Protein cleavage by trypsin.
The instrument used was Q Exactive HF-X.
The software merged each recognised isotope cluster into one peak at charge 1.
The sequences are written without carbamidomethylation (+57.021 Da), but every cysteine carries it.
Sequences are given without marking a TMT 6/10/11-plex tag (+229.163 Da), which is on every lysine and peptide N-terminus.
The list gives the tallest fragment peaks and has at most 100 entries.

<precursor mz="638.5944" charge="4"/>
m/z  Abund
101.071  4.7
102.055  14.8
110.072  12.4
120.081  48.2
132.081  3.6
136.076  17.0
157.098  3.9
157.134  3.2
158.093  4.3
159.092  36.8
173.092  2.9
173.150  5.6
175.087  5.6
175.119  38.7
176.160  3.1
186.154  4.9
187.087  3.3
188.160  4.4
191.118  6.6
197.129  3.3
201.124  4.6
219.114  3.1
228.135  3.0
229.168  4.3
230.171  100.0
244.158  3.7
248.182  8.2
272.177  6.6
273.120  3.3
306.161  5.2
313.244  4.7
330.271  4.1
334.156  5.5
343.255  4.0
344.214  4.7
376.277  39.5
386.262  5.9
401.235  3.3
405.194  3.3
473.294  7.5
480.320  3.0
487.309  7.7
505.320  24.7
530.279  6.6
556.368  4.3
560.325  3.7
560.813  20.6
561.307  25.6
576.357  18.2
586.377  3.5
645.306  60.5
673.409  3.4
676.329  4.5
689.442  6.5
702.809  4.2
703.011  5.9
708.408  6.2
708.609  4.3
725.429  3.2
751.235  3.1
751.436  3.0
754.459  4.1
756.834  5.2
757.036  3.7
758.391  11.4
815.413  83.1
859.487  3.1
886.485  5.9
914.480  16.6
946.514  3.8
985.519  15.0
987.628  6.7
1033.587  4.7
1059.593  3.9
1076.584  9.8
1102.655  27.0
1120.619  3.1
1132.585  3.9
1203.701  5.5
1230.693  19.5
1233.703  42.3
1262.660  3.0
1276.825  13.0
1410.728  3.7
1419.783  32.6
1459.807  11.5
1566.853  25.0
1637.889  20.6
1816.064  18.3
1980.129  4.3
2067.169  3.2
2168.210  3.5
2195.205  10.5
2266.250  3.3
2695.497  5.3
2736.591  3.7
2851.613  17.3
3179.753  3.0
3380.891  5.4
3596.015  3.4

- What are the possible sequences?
  NGEDLGVAFWISKDSLADR
Reliability: 99%

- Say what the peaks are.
  y1 (175.119); y6 (676.329); y7 (1033.587); y8 (1120.619); y8^2+ (560.813); y9 (1233.703); y10 (1419.783); y11 (1566.853); y12 (1637.889); b1 (344.214); b2 (401.235); b3 (530.279); b4 (645.306); b5 (758.391); b6 (815.413); b7 (914.480); b8 (985.519); b9 (1132.585); y1-17 (158.093); y2-17 (273.120); a7 (886.485); int(GV) (157.098); int(AF-28) (191.118); int(IS) (201.124); int(AF) (219.114); int(GVA) (228.135); int(FW-28) (306.161); int(FW) (334.156); int(AFW) (405.194); int(KD) (473.294); int(SKD) (560.325); int(ISKD) (673.409); Imm-E (102.055); Imm-F (120.081); Imm-W (159.092); tag ion (230.171)

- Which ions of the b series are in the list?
  b1, b2, b3, b4, b5, b6, b7, b8 and b9.

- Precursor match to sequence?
  Since the calculated m/z is 638.5944, the error works out to 0.0 ppm.